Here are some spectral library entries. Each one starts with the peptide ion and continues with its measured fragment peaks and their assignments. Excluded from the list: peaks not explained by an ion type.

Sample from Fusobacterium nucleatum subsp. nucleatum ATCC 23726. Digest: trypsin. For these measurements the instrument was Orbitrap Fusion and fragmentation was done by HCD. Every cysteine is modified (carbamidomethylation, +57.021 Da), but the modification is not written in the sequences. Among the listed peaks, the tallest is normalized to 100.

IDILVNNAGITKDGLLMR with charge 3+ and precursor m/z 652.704
{171.113, 16} (int(GI))
{175.119, 33} (y1)
{185.165, 34} (int(LV-CO))
{199.181, 20} (int(IL-CO))
{201.124, 42} (a2)
{213.160, 25} (int(LV))
{214.119, 13} (int(VN))
{227.176, 18} (int(IL))
{229.094, 17} (int(NN))
{229.119, 76} (b2)
{300.131, 13} (int(NNA))
{342.203, 54} (b3)
{357.153, 12} (int(NNAG))
{589.350, 94} (y5)
{693.367, 14} (y13-NH3²⁺)
{701.879, 39} (y13²⁺)
{704.377, 100} (y6)
{751.413, 34} (y14²⁺)
{807.955, 17} (y15²⁺)
{832.473, 25} (y7)
{933.520, 64} (y8)
{1046.603, 13} (y9)
{1103.626, 60} (y10)
{1174.660, 22} (y11)
{1402.749, 17} (y13)
Assignment confidence: 0.99